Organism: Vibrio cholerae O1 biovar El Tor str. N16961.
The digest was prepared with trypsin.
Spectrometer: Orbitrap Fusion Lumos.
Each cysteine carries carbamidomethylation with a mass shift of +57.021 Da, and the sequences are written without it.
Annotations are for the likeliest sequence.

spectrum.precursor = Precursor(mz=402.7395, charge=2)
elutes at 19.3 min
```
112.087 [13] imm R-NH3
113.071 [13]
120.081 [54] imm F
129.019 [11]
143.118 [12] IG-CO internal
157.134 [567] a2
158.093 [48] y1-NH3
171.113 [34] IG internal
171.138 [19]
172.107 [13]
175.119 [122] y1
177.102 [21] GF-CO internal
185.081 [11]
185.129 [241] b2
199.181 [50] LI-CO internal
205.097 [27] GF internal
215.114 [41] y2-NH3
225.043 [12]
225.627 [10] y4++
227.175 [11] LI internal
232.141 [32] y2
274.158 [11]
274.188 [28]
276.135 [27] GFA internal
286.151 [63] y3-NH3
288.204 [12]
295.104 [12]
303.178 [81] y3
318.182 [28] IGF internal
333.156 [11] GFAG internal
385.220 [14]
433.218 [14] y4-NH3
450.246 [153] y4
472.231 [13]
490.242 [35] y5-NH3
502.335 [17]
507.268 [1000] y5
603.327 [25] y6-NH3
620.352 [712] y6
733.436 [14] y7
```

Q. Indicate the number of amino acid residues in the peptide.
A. Residue count: 8.

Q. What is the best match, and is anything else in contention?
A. ALIGFAGR
P(correct): 0.99
Runners-up: none

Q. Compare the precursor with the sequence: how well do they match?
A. Error -1.1 ppm vs. calculated m/z 402.7400.

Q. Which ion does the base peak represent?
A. That peak, m/z 507.268, is y5: the last 5 residues (GFAGR), charge 1+.

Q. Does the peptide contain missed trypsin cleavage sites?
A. None.

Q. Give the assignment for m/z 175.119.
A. mz=175.119; ion=y1; description=the last residue (R), charge 1+